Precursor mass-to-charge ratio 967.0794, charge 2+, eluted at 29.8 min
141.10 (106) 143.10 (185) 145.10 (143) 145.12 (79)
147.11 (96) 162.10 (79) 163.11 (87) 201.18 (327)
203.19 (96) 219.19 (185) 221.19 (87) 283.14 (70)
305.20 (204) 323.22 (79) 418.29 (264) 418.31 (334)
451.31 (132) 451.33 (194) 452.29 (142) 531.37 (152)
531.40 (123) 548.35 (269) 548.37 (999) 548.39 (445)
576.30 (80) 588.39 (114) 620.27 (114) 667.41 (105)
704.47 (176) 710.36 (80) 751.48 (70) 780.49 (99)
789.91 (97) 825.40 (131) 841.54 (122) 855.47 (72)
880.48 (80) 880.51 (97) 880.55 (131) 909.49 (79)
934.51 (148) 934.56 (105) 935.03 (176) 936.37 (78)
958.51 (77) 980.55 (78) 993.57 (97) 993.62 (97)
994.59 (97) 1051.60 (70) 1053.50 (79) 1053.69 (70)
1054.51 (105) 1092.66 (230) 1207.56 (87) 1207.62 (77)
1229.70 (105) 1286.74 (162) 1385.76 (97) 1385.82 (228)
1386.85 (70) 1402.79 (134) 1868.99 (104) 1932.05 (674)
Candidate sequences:
1. [iTRAQ8plex]-ILGYELVHGVPK[iTRAQ8plex] (90%)
Chemical formula: C77[13C]14H149N21[15N]2O22
Monoisotopic mass: 1932.1658 Da
Share of listed intensity explained: 31%
Backbone bonds with an ion: 10 of 11
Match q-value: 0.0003
Precursor neutral mass: 1932.144 Da
Stretches of unproven order: L6-V7
Peak labels: 451.31 y1 +K[iTRAQ8plex] | 548.37 y2 +P | 704.47 y4 +GV | 841.54 y5 +H | 1053.69 y7 +LV | 1402.79 y10 +GYE | 418.29 b1 +[iTRAQ8plex]-I | 588.39 b3 +LG | 751.48 b4 +Y | 880.51 b5 +E | 1092.66 b7 +LV | 1229.70 b8 +H | 1286.74 b9 +G | 1385.82 b10 +V | 1385.76 y10-NH3

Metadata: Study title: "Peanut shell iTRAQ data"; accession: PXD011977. Origin (species): Arachis hypogaea. The protein sample was treated with trypsin for digestion. The instrument was TripleTOF 5600.